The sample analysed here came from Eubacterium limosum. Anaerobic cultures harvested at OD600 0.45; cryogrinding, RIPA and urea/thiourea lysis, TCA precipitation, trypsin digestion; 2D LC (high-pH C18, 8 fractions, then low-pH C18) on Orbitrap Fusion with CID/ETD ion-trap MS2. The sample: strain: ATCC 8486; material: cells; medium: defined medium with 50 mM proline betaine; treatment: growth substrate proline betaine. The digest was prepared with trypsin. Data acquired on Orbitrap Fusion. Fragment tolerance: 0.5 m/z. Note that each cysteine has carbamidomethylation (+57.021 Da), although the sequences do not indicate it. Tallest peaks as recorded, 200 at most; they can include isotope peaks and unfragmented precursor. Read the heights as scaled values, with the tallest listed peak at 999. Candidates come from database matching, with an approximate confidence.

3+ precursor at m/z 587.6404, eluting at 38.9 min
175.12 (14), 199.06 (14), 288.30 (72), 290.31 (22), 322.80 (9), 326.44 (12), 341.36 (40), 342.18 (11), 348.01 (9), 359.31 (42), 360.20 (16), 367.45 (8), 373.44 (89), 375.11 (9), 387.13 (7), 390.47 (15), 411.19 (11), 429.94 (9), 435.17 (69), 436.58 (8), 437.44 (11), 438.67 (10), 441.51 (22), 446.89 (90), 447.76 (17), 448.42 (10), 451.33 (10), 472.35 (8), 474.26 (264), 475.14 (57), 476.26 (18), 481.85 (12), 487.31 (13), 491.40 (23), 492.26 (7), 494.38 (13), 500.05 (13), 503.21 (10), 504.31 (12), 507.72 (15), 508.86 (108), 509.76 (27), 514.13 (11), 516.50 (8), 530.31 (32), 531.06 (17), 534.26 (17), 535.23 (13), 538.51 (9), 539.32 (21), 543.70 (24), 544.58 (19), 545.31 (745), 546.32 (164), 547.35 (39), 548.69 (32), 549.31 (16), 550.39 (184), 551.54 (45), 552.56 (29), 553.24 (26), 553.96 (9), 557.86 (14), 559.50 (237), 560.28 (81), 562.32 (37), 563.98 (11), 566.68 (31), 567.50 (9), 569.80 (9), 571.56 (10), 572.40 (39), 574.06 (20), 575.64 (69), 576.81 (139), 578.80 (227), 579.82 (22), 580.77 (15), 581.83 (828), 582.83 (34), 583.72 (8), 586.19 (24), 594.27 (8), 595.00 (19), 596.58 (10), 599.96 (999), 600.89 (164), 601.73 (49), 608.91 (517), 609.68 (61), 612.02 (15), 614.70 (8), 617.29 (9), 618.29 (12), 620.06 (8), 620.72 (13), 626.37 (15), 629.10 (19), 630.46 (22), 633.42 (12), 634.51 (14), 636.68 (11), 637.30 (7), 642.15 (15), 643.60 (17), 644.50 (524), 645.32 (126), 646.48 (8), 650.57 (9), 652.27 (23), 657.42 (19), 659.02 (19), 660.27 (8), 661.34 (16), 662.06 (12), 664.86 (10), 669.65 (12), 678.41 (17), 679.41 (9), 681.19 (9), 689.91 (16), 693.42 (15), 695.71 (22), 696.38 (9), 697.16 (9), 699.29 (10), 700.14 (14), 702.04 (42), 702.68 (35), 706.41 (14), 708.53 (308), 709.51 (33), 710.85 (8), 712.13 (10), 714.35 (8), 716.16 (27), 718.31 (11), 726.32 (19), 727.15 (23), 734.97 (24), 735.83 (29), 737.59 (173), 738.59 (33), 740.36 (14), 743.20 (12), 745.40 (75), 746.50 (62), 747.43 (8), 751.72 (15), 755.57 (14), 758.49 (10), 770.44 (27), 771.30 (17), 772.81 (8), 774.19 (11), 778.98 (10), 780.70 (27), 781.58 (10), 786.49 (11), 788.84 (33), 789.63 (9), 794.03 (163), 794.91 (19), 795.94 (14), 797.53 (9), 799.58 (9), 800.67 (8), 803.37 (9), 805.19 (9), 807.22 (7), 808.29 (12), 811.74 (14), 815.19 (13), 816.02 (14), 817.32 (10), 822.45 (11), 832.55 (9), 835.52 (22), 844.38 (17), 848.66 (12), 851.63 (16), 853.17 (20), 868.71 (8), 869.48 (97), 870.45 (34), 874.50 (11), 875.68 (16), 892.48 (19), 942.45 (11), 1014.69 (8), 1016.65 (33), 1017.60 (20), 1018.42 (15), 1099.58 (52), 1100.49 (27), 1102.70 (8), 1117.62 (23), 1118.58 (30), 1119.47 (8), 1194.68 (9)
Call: TPEELEAVFTVADALR (prob. 99%)
Modifications: none | Chemical formula: C78H125N19O27 | Mass error: +0.1 ppm | Bonds covered: 9 of 15 | Neutral mass: 1759.899 Da | Residues whose order the peaks leave open: T1-A7
Matched peaks: 288.30 y2, 359.31 y3, 474.26 y4, 545.31 y5, 745.40 y7, 373.44 y7++, 446.89 y8++, 770.44 b7, 869.48 b8, 1016.65 b9, 508.86 b9++, 1117.62 b10, 559.50 b10++, 608.91 b11++, 702.04 b13++, 737.59 b14++, 794.03 b15++, 708.53 y13-H2O++, 1099.58 b10-H2O, 550.39 b10-H2O++, 599.96 b11-H2O++, 644.50 y6 or b12++, 581.83 prec-H2O+++, 475.14 y4 13C, 546.32 y5 13C, 771.30 b7 13C, 870.45 b8 13C, 1017.60 b9 13C, 1100.49 b10-H2O 13C